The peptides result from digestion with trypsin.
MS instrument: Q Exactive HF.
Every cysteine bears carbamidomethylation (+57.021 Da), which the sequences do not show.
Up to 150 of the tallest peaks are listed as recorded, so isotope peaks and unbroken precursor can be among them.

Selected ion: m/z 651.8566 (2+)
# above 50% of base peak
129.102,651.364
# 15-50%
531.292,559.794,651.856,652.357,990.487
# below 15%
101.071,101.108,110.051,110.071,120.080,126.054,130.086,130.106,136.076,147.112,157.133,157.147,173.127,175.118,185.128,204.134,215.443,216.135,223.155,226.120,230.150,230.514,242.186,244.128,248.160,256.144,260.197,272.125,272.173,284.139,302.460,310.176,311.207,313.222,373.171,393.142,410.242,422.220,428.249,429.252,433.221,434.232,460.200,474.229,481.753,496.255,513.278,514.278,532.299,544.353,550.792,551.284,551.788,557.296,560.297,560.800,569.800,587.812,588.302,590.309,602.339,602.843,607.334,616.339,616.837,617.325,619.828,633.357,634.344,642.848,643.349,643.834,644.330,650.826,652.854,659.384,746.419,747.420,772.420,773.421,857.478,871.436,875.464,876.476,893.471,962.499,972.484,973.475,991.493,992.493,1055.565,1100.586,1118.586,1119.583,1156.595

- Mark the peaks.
  101.11	imm. K
129.10	y1-H2O
130.09	y1-NH3
130.11	y1-H2O M+1
147.11	y1
157.13	a2
185.13	b2
216.14	int SK
230.15	y2-H2O
242.19	int LK
244.13	int KD
248.16	y2
256.14	int PW-CO
284.14	int PW
313.22	b3
373.17	int KDE
410.24	b4-H2O
428.25	b4
429.25	b4 M+1
434.23	y3
460.20	int KDES
513.28	y4-H2O
514.28	y4-H2O M+1
531.29	y4
532.30	y4 M+1
550.79	y9-H2O++
551.28	y9-NH3++
551.79	y9-NH3++ M+1
557.30	b5
559.79	y9++
560.30	y9++ M+1
560.80	y9++ M+2
569.80	b10-H2O++
607.33	y10-H2O++
616.34	y10++
616.84	y10++ M+1
642.85	parent-H2O++
643.35	parent-H2O++ M+1
644.33	b6
651.86	parent++
652.36	parent++ M+1
652.85	parent++ M+2
659.38	y5
746.42	y6
747.42	y6 M+1
772.42	b7
773.42	b7 M+1
875.46	y7
972.48	y8-H2O
990.49	y8
991.49	y8 M+1
992.49	y8 M+2
1055.57	b9
1100.59	y9-H2O
1118.59	y9
1119.58	y9 M+1
1156.60	b10

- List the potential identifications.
  #1 ALKDESKPWTK, probability 99%

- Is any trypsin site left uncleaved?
  1, on the C-terminal side of K3.